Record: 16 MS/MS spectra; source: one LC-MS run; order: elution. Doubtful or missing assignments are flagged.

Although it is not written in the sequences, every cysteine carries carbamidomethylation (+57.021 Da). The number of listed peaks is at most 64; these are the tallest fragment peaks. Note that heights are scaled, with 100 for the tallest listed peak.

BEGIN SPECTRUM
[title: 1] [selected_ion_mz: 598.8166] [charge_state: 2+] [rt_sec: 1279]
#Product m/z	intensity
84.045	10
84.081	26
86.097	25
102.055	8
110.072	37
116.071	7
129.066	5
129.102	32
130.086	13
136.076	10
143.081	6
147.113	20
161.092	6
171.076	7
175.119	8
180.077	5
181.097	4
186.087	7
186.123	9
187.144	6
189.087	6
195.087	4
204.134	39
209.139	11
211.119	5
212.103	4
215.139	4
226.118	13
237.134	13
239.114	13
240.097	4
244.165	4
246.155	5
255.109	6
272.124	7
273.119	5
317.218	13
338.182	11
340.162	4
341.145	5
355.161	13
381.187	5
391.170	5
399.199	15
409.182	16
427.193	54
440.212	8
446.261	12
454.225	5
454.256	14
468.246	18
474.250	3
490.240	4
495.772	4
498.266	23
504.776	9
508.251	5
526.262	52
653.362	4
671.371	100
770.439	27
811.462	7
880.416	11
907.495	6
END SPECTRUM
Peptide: STTHVPQELGK (near certain, 99%)
What each peak is: 84.05 (imm. E-H2O) | 84.08 (imm. K-NH3) | 86.10 (imm. L/I) | 102.06 (imm. E) | 110.07 (imm. H) | 129.10 (y1-H2O) | 130.09 (y1-NH3) | 147.11 (y1) | 161.09 (a2) | 171.08 (b2-H2O) | 186.12 (y2-H2O) | 189.09 (b2) | 204.13 (y2) | 209.14 (internal HV-CO) | 211.12 (internal TH-CO) | 226.12 (internal PQ) | 237.13 (internal HV) | 239.11 (internal TH) | 272.12 (b3-H2O) | 317.22 (y3) | 338.18 (internal THV) | 340.16 (internal TTH) | 355.16 (internal PQE) | 399.20 (a4) | 409.18 (b4-H2O) | 427.19 (b4) | 446.26 (y4) | 454.26 (y8^2) | 468.25 (internal PQEL) | 495.77 (y9-H2O^2) | 498.27 (a5) | 504.78 (y9^2) | 508.25 (b5-H2O) | 526.26 (b5) | 653.36 (y6-H2O) | 671.37 (y6) | 770.44 (y7) | 880.42 (b8) | 907.50 (y8)

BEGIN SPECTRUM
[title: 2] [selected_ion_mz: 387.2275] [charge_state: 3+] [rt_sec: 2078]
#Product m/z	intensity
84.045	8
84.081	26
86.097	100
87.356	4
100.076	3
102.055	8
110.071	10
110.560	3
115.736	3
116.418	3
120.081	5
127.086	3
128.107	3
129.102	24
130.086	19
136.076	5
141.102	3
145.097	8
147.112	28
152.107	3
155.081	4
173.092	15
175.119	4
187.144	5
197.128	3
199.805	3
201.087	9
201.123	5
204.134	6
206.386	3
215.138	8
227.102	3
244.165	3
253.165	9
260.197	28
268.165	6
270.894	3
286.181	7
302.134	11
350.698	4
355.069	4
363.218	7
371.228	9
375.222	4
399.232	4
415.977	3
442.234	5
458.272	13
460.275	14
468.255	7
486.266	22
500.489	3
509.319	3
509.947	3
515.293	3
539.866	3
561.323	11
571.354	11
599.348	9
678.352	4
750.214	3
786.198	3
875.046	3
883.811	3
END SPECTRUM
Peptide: IRESLTAEIK (near certain, 99%)
What each peak is: 84.05 (imm. E-H2O) | 84.08 (imm. K-NH3) | 86.10 (imm. L/I) | 102.06 (imm. E) | 127.09 (b2-NH3^2) | 129.10 (y1-H2O) | 130.09 (y1-NH3) | 145.10 (internal TA-CO) | 147.11 (y1) | 155.08 (internal TA-H2O) | 173.09 (internal TA) | 187.14 (internal LT-CO) | 197.13 (internal LT-H2O) | 201.09 (internal AE) | 201.12 (internal SL) | 215.14 (internal LT) | 253.17 (b2-NH3) | 260.20 (y2) | 302.13 (internal TAE) | 350.70 (b6^2) | 371.23 (y3-H2O) | 399.23 (b3) | 458.27 (a4) | 460.28 (y4) | 468.26 (b4-H2O) | 486.27 (b4) | 561.32 (y5) | 571.35 (a5) | 599.35 (b5)

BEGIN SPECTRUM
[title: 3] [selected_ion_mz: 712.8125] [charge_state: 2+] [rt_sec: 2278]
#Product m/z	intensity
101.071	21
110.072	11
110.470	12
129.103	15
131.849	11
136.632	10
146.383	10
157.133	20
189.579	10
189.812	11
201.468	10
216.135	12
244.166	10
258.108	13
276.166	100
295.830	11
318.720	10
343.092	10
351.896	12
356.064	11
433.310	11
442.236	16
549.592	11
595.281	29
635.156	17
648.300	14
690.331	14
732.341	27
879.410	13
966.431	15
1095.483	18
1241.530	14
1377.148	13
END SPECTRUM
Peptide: NSQESFHFGDTR (near certain, 99%)
What each peak is: 101.07 (imm. Q) | 110.07 (imm. H) | 276.17 (y2) | 595.28 (y5) | 732.34 (y6) | 879.41 (y7) | 1095.48 (y9)

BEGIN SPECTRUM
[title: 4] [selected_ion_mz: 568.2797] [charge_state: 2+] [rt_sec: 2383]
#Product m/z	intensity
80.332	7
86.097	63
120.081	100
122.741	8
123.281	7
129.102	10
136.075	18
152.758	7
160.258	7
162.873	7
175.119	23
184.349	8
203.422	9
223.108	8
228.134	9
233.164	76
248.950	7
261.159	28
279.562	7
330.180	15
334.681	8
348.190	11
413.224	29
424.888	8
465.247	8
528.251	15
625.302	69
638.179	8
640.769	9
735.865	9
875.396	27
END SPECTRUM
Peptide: LFSYPDTHR (near certain, 99%)
What each peak is: 86.10 (imm. L/I) | 120.08 (imm. F) | 136.08 (imm. Y) | 175.12 (y1) | 233.16 (a2) | 261.16 (b2) | 330.18 (b3-H2O) | 348.19 (b3) | 413.22 (y3) | 528.25 (y4) | 625.30 (y5) | 875.40 (y7)

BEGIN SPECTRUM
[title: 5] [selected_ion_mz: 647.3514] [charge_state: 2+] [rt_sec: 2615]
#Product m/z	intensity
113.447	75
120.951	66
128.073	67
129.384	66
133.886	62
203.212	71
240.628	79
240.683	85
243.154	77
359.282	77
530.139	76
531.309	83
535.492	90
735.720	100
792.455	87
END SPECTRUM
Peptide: FFVLREPTER (toss-up, 60%)
What each peak is: 792.46 (b6)

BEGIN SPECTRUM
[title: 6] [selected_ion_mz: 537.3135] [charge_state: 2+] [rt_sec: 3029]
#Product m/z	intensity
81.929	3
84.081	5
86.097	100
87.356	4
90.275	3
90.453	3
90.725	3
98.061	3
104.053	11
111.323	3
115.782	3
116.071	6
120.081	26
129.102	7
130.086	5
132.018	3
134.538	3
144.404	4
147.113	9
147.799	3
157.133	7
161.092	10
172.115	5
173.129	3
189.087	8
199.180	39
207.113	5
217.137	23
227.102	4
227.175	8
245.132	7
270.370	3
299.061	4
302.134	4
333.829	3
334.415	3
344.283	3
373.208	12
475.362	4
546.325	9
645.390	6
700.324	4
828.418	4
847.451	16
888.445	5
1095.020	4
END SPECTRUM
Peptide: LLSDVAQTVK (very likely, 90%)
What each peak is: 84.08 (imm. K-NH3) | 86.10 (imm. L/I) | 129.10 (y1-H2O) | 130.09 (y1-NH3) | 147.11 (y1) | 199.18 (a2) | 227.18 (b2) | 302.13 (internal SDV) | 546.33 (y5) | 645.39 (y6) | 847.45 (y8)

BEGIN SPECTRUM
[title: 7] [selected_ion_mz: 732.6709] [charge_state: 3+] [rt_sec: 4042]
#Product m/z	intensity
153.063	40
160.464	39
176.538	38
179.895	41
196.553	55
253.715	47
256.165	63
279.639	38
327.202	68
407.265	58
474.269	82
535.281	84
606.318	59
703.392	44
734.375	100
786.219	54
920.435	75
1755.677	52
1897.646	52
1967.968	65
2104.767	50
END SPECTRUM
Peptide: VGCFALSEPGNGSDAGAASTTAR (toss-up, 60%)
What each peak is: 535.28 (y5) | 606.32 (y6) | 734.38 (y8) | 920.44 (y10)

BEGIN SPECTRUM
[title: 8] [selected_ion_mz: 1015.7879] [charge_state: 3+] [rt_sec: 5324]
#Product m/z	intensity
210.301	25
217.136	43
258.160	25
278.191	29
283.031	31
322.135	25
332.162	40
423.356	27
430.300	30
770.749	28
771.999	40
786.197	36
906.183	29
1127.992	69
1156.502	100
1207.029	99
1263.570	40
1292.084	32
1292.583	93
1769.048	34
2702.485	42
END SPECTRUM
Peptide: MLSMGITGPEGHEMCRPEEVEAEATQR (toss-up, 60%)
What each peak is: 217.14 (a2) | 332.16 (b3) | 1127.99 (y19^2) | 1156.50 (y20^2) | 1207.03 (y21^2) | 1263.57 (y22^2) | 1292.08 (y23^2) | 1292.58 (y23^2 iso1)

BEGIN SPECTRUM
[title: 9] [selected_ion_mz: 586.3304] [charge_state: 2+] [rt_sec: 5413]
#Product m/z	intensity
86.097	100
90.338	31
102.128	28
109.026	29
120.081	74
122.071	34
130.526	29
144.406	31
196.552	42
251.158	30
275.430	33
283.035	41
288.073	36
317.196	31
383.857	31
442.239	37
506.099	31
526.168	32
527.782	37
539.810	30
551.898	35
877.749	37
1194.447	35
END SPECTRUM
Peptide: ARVDSLNIQR (toss-up, 60%)
What each peak is: 86.10 (imm. L/I) | 442.24 (b4)

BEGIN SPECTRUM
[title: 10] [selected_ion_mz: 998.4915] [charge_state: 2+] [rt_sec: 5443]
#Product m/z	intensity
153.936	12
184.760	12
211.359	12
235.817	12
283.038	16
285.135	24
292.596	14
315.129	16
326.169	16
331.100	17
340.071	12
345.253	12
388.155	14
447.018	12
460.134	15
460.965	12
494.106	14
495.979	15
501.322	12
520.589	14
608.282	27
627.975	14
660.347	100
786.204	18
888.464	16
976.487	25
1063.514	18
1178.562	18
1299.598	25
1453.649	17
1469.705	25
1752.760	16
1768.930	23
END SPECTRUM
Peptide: AGADIVGINCHLDPMTGVR (very likely, 90%)
What each peak is: 315.13 (b4) | 660.35 (y6) | 888.46 (y8) | 1299.60 (y11) | 1469.71 (y13)

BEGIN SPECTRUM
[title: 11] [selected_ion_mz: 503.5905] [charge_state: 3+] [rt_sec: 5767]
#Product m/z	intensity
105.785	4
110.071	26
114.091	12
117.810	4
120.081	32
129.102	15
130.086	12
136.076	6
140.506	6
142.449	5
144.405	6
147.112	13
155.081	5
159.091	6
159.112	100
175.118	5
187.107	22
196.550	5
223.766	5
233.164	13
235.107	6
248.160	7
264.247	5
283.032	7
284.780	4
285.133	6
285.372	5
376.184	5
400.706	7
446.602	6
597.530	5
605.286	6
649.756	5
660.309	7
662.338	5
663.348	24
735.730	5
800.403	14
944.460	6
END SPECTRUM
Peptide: SVLFDFHGVQMTK (near certain, 99%)
What each peak is: 110.07 (imm. H) | 120.08 (imm. F) | 129.10 (y1-H2O) | 130.09 (y1-NH3) | 147.11 (y1) | 159.11 (a2) | 187.11 (b2) | 248.16 (y2) | 285.13 (internal FH) | 376.18 (internal LFD) | 400.71 (y7^2) | 605.29 (y10^2) | 663.35 (y6) | 800.40 (y7)

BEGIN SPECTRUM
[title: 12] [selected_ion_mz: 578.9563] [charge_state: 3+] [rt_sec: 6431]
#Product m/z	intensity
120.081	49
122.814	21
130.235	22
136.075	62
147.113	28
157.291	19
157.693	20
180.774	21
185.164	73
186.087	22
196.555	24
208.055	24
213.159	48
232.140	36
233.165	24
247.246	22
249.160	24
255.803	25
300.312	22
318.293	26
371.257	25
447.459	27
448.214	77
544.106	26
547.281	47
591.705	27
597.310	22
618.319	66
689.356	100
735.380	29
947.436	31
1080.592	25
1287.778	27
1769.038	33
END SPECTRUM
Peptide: VIFLEDDDVAAVSEGR (very likely, 90%)
What each peak is: 120.08 (imm. F) | 185.16 (a2) | 213.16 (b2) | 232.14 (y2) | 448.21 (y4) | 547.28 (y5) | 618.32 (y6) | 689.36 (y7) | 947.44 (b8)

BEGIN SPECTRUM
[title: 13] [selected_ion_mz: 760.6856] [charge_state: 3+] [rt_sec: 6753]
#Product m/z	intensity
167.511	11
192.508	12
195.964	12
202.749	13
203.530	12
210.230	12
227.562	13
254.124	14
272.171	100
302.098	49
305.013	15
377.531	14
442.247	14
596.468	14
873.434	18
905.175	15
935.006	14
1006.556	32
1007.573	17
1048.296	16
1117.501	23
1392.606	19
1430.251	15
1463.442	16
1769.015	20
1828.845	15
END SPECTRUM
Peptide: DEPRPLYMDFQATTPMDPR (toss-up, 60%)
What each peak is: 272.17 (y2) | 1117.50 (b9) | 1392.61 (b11)

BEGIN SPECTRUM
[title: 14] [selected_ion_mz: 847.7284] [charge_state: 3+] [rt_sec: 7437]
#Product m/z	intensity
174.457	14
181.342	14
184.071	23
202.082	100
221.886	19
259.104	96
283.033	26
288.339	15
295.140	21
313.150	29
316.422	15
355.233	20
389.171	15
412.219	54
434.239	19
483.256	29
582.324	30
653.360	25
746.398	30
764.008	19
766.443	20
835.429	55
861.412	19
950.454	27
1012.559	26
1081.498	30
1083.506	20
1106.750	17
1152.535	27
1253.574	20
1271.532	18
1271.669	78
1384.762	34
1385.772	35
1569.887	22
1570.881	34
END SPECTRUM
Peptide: QAYTGNNPSQVQTAMDGFEDVIR (toss-up, 60%)
What each peak is: 835.43 (y7) | 950.45 (y8) | 1081.50 (y9) | 1152.54 (y10) | 1253.57 (y11)
Likely interfering peptide: NSGMPSGAVAVAILPVTLDTPMNRK (3+, m/z 847.12): 202.08 (b2) | 259.10 (b3) | 746.40 (y6) | 1271.67 (y11) | 1384.76 (y12)

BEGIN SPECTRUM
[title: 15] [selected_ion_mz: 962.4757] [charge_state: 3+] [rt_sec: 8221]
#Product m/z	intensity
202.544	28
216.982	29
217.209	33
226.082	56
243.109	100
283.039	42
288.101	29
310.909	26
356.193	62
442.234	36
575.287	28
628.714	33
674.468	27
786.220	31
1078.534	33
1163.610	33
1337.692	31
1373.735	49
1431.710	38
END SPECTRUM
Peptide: NQLTCLPDDLGNLSSLQHLDLYNNK (toss-up, 60%)
What each peak is: 226.08 (b2-NH3) | 243.11 (b2) | 356.19 (b3) | 1078.53 (y19^2) | 1431.71 (y12)

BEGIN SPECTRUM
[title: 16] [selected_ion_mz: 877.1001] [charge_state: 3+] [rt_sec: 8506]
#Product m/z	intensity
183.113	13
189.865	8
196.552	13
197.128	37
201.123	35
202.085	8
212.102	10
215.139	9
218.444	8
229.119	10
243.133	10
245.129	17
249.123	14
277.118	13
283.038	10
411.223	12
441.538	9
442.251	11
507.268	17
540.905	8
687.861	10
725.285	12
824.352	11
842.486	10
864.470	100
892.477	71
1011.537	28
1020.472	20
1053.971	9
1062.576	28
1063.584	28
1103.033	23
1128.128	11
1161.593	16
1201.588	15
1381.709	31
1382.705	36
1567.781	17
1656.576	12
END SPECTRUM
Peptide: EVPVVDGGTAHGEPCIFPFLFQGR (very likely, 90%)
What each peak is: 201.12 (a2) | 229.12 (b2) | 411.22 (internal PVVD) | 507.27 (y4) | 864.47 (y7) | 1011.54 (y8) | 1103.03 (y20^2) | 1381.71 (y11) | 1382.71 (y11 iso1) | 1567.78 (y13)

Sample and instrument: Origin (species): Sparus aurata. Label-free shotgun proteomics of gilthead seabream liver to characterise the hepatic stress response. Three separate trials (overcrowding, repeated net handling with air exposure, and hypoxia) each compared a control group with a challenged group in triplicate tanks, with two fish sampled per tank. Sample details: material: liver; trial: net handling; time: 45 days. The proteins had been digested by trypsin. The instrument in this experiment was Q Exactive.